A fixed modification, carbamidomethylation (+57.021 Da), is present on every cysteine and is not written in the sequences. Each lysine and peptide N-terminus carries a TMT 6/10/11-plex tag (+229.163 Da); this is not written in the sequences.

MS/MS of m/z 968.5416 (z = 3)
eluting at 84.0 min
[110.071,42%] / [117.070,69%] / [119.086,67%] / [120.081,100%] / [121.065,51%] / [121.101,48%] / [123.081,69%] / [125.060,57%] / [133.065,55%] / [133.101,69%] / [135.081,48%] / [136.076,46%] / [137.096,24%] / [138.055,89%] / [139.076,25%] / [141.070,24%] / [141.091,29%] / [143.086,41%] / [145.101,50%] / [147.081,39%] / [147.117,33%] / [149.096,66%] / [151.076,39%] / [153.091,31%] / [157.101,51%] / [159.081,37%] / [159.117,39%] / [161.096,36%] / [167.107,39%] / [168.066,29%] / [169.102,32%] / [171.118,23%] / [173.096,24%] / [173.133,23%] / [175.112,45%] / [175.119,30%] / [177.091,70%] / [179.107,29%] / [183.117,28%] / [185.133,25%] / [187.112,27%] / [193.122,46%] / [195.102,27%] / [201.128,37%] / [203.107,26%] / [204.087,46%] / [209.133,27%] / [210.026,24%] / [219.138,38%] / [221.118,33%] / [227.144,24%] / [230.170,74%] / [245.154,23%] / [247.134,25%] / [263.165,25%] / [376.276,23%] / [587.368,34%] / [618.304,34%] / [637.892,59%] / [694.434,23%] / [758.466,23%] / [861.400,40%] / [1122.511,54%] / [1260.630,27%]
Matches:
1. AVKESTVTLQQAEYEFLSFVR | 0.90
Mods: only the fixed ones; Elemental formula: C127[13C]8H213N29[15N]2O39; Calculated mass: 2902.5846 Da; Precursor mass error: +6.3 ppm; Explained intensity: 16%; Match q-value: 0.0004; Source protein: Oligoribonuclease, mitochondrial (Rexo2, Q9D8S4); Observed mass: 2902.603 Da; Order taken from the database: A1-V7, A12-V20
Peak annotations:
120.081  imm(F)
230.170  intact tag
637.892  b(8)++
136.076  imm(Y)
587.368  b(7)++
175.119  y(1)
1260.630  y(10)
758.466  b(10)++
694.434  b(9)++

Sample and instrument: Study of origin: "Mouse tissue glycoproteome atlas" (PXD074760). The sample was taken from Mus musculus. The protease used was trypsin. Setup: Orbitrap Exploris 240, HCD.